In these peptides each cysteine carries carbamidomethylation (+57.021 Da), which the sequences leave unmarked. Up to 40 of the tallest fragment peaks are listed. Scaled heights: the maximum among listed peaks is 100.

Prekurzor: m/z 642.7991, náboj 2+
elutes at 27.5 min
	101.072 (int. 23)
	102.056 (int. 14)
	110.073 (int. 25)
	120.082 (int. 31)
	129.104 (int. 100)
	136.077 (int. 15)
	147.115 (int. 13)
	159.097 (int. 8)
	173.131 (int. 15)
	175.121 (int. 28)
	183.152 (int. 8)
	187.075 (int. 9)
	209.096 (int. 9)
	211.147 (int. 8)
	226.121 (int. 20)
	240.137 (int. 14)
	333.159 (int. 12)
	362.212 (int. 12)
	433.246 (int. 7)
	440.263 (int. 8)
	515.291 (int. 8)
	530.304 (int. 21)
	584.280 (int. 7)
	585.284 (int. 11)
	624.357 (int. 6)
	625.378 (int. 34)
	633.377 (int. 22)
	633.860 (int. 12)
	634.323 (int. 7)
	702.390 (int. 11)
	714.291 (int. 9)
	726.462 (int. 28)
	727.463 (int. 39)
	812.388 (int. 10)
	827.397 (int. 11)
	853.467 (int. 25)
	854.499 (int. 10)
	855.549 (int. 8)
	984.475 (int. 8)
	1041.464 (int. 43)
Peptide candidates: {"DKGGDEVMFMR": 0.75, "none of these": 0.25}
Observed mass: 1283.584 Da
Assigned peaks:
	101.072 (int. 23) (none)
	102.056 (int. 14) (imm E)
	110.073 (int. 25) (none)
	120.082 (int. 31) (imm F)
	129.104 (int. 100) (none)
	136.077 (int. 15) (none)
	147.115 (int. 13) (none)
	159.097 (int. 8) (none)
	173.131 (int. 15) (none)
	175.121 (int. 28) (y1)
	183.152 (int. 8) (none)
	187.075 (int. 9) (none)
	209.096 (int. 9) (none)
	211.147 (int. 8) (none)
	226.121 (int. 20) (b2-H2O)
	240.137 (int. 14) (none)
	333.159 (int. 12) (none)
	362.212 (int. 12) (none)
	433.246 (int. 7) (none)
	440.263 (int. 8) (none)
	515.291 (int. 8) (none)
	530.304 (int. 21) (none)
	584.280 (int. 7) (none)
	585.284 (int. 11) (y10 2+)
	624.357 (int. 6) (none)
	625.378 (int. 34) (none)
	633.377 (int. 22) (none)
	633.860 (int. 12) (none)
	634.323 (int. 7) (none)
	702.390 (int. 11) (none)
	714.291 (int. 9) (none)
	726.462 (int. 28) (none)
	727.463 (int. 39) (none)
	812.388 (int. 10) (y6)
	827.397 (int. 11) (none)
	853.467 (int. 25) (none)
	854.499 (int. 10) (none)
	855.549 (int. 8) (none)
	984.475 (int. 8) (none)
	1041.464 (int. 43) (y9)

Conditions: Sample: Homo sapiens. Conditions of this sample: strain: HK-2; material: cells. For digestion, trypsin was used. Fragmentation was carried out by HCD, with Q Exactive as the instrument.